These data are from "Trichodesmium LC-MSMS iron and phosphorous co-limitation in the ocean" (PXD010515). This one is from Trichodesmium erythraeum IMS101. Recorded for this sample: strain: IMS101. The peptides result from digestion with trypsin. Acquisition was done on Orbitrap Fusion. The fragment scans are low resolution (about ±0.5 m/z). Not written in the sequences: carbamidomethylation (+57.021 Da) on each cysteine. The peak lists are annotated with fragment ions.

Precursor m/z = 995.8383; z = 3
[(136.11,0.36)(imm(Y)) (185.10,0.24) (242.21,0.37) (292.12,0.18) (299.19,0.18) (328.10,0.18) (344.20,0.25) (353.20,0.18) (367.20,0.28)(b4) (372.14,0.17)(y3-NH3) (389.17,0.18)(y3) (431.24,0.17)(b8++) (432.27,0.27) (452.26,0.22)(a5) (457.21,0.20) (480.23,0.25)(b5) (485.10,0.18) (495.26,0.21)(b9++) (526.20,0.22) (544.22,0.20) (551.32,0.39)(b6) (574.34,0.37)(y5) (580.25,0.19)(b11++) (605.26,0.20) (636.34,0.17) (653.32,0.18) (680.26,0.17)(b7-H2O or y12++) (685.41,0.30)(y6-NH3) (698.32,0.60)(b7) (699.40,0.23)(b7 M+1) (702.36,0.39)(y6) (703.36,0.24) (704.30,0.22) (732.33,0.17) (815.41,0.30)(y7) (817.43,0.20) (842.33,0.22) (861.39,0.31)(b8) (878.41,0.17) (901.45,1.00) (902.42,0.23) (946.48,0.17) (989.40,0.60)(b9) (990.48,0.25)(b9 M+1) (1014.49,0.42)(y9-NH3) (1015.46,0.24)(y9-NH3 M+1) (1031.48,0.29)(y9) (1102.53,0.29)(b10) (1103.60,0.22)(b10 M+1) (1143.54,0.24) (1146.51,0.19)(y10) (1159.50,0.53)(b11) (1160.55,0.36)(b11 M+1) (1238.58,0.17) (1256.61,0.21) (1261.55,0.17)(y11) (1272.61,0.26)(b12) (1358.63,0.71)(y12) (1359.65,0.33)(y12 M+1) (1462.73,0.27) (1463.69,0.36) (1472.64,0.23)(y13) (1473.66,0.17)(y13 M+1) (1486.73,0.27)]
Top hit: THGAIAFYQLGLQINPDDSEIQGQLEK (secure)
Modified residues: none; Elemental formula: C132H205N35O44; Mass error: +1.7 ppm; Cleavages seen: 18 of 26; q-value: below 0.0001; Protein match: Glycosyl transferase, family 2 (Tery_2707, Q111C8); Organism: Trichodesmium erythraeum; Precursor neutral mass: 2984.493 Da